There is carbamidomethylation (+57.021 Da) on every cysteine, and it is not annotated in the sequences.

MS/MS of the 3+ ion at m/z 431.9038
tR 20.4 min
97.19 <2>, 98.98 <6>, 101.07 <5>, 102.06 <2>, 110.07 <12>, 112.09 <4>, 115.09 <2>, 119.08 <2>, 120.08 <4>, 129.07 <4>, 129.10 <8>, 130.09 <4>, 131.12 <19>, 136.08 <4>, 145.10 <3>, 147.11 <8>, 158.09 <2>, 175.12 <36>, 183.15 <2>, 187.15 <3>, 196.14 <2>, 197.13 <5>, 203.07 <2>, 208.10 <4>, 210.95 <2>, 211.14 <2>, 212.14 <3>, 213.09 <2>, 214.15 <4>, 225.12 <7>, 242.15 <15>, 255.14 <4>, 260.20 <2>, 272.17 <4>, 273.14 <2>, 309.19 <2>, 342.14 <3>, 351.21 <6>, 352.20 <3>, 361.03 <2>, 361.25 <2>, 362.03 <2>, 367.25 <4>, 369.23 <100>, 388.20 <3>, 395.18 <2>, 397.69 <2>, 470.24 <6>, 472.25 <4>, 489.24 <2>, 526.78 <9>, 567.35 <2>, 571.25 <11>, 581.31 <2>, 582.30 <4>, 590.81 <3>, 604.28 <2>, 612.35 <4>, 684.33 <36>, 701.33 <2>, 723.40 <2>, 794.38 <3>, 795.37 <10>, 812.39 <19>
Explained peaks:
* 175.12 = y1 +R
* 272.17 = y2 +P
* 369.23 = y3 +P
* 581.31 = y5 +PD
* 470.24 = y8^2 +SDR
* 526.78 = y9^2 +I
* 590.81 = y10^2 +Q
* 242.15 = b2 +IQ
* 158.09 = y1-NH3
* 255.14 = y2-NH3
* 351.21 = y3-H2O
* 352.20 = y3-NH3
* 582.30 = y10-NH3^2
* 225.12 = b2-NH3
* 214.15 = a2
* 203.07 = int. SD
* 213.09 = int. PD
* 472.25 = int. ISDR
* 101.07 = imm(Q)
* 112.09 = imm(R-NH3)
Candidate sequences: {"IQISDRPDPPR": "very high"}
Mods: none
Molecular formula: C55H92N18O18
Calculated mass: 1292.6837 Da
Precursor error: +4.5 ppm
Measured neutral mass: 1292.690 Da
Order taken from the database: S4-R6, P7-D8

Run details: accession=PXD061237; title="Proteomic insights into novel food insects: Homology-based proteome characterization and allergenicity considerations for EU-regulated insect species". Recorded for this sample: material: dried whole insect powder. Digestion protease: trypsin. Measured on Q Exactive HF.